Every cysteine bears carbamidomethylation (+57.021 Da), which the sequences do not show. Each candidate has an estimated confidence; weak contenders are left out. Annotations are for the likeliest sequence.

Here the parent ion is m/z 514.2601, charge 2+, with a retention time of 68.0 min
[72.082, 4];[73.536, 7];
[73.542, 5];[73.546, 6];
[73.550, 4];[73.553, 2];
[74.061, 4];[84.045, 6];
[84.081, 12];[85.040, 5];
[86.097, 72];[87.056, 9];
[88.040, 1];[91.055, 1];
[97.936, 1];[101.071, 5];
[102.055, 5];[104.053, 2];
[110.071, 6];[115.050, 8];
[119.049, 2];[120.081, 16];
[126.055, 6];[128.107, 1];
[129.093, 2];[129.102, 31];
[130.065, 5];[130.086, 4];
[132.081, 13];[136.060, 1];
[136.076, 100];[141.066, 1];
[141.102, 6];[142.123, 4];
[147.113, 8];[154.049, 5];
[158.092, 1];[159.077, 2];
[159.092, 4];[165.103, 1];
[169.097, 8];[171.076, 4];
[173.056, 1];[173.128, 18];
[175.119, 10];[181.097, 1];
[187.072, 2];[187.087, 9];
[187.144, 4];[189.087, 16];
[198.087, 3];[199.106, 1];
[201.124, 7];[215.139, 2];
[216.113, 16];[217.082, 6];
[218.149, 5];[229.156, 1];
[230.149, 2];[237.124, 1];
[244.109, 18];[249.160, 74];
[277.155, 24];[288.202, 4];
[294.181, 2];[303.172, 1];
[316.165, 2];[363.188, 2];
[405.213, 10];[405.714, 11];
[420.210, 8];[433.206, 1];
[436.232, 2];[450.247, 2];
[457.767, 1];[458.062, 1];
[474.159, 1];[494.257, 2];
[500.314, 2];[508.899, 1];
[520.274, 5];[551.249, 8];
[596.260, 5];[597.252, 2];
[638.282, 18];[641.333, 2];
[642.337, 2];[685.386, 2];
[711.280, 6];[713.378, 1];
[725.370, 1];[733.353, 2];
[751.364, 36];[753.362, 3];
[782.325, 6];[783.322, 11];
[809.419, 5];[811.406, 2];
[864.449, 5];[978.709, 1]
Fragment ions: 84.045 (E-H2O immonium), 84.081 (K-NH3 immonium), 86.097 (L/I immonium), 102.055 (E immonium), 104.053 (M immonium), 129.102 (y1-H2O), 130.086 (y1-NH3), 136.076 (Y immonium), 147.113 (y1), 173.128 (LS-CO internal), 189.087 (SE-CO internal), 201.124 (LS internal), 217.082 (SE internal), 249.160 (a2), 277.155 (b2), 363.188 (y3), 420.210 (y4), 551.249 (y5), 638.282 (y6), 733.353 (y7-H2O), 751.364 (y7), 864.449 (y8)
Sequences that fit:
* YLLSMGSEK: 99%
Modified residues: none
Molecular formula: C45H74N10O15S
Precursor mass error: +0.1 ppm
Share of listed intensity explained: 59%
Bonds covered: 7 of 8
Residues whose order the peaks leave open: S7-E8

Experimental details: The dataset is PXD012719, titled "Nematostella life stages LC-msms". Species sampled: Nematostella vectensis. Digestion: trypsin. Instrument = Q Exactive; fragmentation = HCD.